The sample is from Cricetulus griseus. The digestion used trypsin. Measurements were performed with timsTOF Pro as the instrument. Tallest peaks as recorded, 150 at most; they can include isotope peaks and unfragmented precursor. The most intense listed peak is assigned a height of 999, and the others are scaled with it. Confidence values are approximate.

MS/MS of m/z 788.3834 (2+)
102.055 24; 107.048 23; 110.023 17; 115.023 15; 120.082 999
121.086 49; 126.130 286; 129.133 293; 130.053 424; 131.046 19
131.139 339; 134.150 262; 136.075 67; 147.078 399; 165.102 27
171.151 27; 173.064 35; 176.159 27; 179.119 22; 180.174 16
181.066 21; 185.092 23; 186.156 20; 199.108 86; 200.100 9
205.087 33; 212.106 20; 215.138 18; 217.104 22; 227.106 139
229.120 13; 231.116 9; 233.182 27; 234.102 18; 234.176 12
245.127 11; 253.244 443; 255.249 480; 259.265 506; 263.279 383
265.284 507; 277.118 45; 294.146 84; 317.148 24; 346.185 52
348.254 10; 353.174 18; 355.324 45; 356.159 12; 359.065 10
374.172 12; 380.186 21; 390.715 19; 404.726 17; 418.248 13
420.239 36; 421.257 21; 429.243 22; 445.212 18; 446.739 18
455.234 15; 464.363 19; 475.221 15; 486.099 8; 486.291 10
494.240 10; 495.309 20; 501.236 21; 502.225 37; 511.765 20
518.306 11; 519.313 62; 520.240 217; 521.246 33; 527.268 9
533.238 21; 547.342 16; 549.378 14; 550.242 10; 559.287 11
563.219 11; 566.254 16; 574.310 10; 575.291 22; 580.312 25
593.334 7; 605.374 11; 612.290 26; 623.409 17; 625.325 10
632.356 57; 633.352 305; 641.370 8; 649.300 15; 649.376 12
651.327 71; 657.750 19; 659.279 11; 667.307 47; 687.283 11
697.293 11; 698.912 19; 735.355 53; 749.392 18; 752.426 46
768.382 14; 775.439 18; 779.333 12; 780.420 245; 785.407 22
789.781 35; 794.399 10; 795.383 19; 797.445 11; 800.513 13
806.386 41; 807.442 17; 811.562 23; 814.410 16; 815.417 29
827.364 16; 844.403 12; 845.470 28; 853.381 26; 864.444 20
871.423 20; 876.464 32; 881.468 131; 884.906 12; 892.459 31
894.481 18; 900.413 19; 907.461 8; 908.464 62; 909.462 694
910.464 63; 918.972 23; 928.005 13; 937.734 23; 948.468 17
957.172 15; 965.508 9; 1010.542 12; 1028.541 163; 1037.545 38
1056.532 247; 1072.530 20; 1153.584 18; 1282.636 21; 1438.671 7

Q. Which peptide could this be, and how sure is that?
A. [TMTpro]-DVNFEFPEFQ
Match probability: 99%

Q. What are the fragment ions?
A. 147.08: y1, 294.15: y2, 520.24: y4, 667.31: y5, 420.24: b1, 519.31: b2, 633.35: b3, 780.42: b4, 909.46: b5, 1056.53: b6, 1153.58: b7, 1282.64: b8, 277.12: y2-NH3, 502.23: y4-H2O, 649.30: y5-H2O, 779.33: y6-NH3, 752.43: a4, 881.47: a5, 1028.54: a6, 245.13: internal-FP, 356.16: internal-EFP-H2O, 374.17: internal-EFP, 102.06: imm. E, 120.08: imm. F, 126.13: tag reporter, 129.13: tag reporter, 131.14: tag reporter, 134.15: tag reporter, 121.09: imm. F isotope, 521.25: y4 isotope, 910.46: b5 isotope

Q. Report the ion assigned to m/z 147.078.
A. The peak at m/z 147.078 is assigned to y1, which represents the last residue (Q), charge 1+.

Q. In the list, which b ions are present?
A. b1, b2, b3, b4, b5, b6, b7 and b8.

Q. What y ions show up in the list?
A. y1, y2, y4 and y5.

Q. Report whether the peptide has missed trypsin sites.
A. Missed sites: 0.